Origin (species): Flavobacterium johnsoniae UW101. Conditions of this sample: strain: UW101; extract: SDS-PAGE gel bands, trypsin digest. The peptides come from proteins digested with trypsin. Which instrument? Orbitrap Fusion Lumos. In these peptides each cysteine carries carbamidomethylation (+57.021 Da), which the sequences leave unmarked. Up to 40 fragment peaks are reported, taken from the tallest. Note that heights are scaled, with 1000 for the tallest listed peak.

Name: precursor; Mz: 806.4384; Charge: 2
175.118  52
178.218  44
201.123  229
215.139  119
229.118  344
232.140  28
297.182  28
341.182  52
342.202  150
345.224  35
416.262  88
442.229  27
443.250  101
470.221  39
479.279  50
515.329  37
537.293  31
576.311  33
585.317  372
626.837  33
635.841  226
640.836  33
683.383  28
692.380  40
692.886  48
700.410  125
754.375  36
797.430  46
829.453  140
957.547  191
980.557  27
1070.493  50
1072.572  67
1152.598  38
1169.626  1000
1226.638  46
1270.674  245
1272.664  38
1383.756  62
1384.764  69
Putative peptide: DIITPDKENAVALGR (confident)
Mods: none; Theoretical neutral mass: 1610.8628 Da; Precursor mass error: -0.3 ppm; Explained intensity: 93%; Bonds covered: 12 of 14; Protein's organism: Flavobacterium johnsoniae
Labelled peaks: 175.118 is y1; 201.123 is a2; 215.139 is internal-IT; 229.118 is b2; 232.140 is y2; 341.182 is internal-PDK; 342.202 is b3; 345.224 is y3; 416.262 is y4; 442.229 is internal-TPDK; 443.250 is b4; 470.221 is internal-PDKE; 479.279 is y9++; 515.329 is y5; 576.311 is y11-H2O++; 585.317 is y11++; 626.837 is y12-H2O++; 635.841 is y12++; 683.383 is y7-NH3; 692.380 is y13++; 692.886 is y13++ iso1; 700.410 is y7; 797.430 is parent-H2O++; 829.453 is y8; 957.547 is y9; 1072.572 is y10; 1152.598 is y11-NH3; 1169.626 is y11; 1270.674 is y12; 1383.756 is y13; 1384.764 is y13 iso1